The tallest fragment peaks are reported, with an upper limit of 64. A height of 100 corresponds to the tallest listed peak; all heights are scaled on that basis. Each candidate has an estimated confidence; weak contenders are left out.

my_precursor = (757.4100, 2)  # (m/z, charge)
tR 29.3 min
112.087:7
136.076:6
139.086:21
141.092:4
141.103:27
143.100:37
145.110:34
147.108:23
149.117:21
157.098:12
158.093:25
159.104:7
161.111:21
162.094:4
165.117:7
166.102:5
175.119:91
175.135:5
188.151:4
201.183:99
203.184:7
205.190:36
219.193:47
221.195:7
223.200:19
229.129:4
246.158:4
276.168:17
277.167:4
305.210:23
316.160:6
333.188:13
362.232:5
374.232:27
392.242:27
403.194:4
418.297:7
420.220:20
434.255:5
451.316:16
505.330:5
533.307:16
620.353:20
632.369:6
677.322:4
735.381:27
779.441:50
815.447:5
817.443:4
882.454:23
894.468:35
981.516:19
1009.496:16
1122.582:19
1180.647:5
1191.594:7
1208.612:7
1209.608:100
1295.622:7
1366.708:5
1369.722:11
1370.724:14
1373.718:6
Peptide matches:
1) [iTRAQ8plex]-SLDDFVLSSAR [99%]
Mods: an iTRAQ 8-plex tag on the N-terminus; Calculated monoisotopic mass: 1512.8091 Da; Intensity explained: 37%; Cleavages seen: 10 of 10; Residues whose order the peaks leave open: none
Matched peaks: {"112.087": "immonium R-NH3", "158.093": "y1-NH3", "175.119": "y1", "229.129": "y2-NH3", "246.158": "y2", "316.160": "y3-NH3", "333.188": "y3", "392.242": "b1", "403.194": "y4-NH3", "420.220": "y4", "505.330": "b2", "533.307": "y5", "620.353": "b3", "632.369": "y6", "735.381": "b4", "779.441": "y7", "882.454": "b5", "894.468": "y8", "981.516": "b6", "1009.496": "y9", "1122.582": "y10"}

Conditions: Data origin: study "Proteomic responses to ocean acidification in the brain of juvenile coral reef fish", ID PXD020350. The analysed material came from Acanthochromis polyacanthus. Whole brain proteins from AllPrep flow-through, acetone precipitated, urea lysis, trypsin digestion, Sep-Pak desalting, iTRAQ 8-plex labelling of pooled samples, SCX fractionation into 15 fractions, nanoLC-MS/MS on Q Exactive HF, positive mode, top-10 HCD, three technical replicates. Conditions of this sample: material: whole brain; time: juvenile, 5 weeks old; extract: protein, tryptic peptides, SCX fractionated; mixed channels: control and elevated CO2 (short-term, long-term, inter-generational) for sensitive and tolerant parental phenotypes. The protease here was trypsin. What were the spectra measured on? Q Exactive HF.